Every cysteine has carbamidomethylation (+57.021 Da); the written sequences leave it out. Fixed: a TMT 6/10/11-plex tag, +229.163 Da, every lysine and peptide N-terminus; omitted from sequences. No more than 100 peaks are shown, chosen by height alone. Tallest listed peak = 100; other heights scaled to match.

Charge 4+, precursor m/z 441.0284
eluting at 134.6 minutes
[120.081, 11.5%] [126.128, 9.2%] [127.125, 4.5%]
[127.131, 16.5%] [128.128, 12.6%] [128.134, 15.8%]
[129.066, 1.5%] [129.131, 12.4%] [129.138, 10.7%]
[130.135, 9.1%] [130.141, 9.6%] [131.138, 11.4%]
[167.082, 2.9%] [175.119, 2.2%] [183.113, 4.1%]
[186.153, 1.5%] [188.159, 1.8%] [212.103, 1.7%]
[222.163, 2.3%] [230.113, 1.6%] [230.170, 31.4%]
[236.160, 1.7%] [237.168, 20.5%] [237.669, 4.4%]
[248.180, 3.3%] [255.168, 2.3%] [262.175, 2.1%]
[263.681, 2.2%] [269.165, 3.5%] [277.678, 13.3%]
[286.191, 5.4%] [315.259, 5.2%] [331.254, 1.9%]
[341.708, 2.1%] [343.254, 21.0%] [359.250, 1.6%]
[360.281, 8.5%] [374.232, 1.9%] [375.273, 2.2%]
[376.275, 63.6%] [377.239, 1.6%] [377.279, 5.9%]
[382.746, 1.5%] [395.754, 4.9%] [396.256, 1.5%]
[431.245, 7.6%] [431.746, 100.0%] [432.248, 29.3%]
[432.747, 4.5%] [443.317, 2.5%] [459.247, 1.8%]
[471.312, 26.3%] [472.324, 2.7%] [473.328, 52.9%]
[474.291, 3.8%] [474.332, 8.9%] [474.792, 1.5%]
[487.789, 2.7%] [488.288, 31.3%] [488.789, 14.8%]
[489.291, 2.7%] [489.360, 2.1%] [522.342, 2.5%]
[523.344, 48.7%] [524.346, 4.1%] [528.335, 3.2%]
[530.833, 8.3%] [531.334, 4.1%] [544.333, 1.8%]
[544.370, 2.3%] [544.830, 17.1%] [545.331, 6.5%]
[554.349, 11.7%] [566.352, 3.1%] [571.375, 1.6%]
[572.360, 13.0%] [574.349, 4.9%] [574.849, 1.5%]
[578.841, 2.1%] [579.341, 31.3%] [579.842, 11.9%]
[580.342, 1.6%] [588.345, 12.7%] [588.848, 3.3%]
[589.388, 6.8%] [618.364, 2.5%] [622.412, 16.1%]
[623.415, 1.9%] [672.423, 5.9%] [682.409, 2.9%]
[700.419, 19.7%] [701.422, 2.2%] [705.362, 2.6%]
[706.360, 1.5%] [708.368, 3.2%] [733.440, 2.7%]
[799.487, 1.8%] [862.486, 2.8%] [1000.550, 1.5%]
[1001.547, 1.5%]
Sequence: KCDLISIPK
Confidence in the match: high, 99%
Modified residues: only the fixed ones | Theoretical neutral mass: 1760.0839 Da | Intensity explained: 62% | Bonds covered: 7 of 8 | Observed mass: 1760.084 Da | Stretches of unproven order: K1-C2
Annotation: 126.128 reporter | 127.125 reporter | 127.131 reporter | 128.128 reporter | 128.134 reporter | 129.131 reporter | 129.138 reporter | 130.135 reporter | 130.141 reporter | 131.138 reporter | 230.170 whole tag | 237.168 y2^2+ | 237.669 y2^2+ M+1 | 359.250 y1-NH3 | 374.232 b2^2+ | 376.275 y1 | 377.279 y1 M+1 | 431.746 b3^2+ | 432.248 b3^2+ M+1 | 432.747 b3^2+ M+2 | 473.328 y2 | 474.332 y2 M+1 | 488.288 b4^2+ | 488.789 b4^2+ M+1 | 489.291 b4^2+ M+2 | 544.830 b5^2+ | 545.331 b5^2+ M+1 | 579.341 b6-H2O^2+ | 579.842 b6-H2O^2+ M+1 | 580.342 b6-H2O^2+ M+2 | 588.345 b6^2+ | 588.848 b6^2+ M+1 | 862.486 b3
Likely co-fragmented peptide: LQTQVFK, 3+, precursor 441.28. Ions: 471.312 b2 | 523.344 y2 | 572.360 b3 | 622.412 y3 | 700.419 b4 | 799.487 b5

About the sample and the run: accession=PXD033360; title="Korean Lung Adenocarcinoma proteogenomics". Species: Homo sapiens. The proteins had been digested by trypsin. Recorded with HCD fragmentation (instrument: Q Exactive).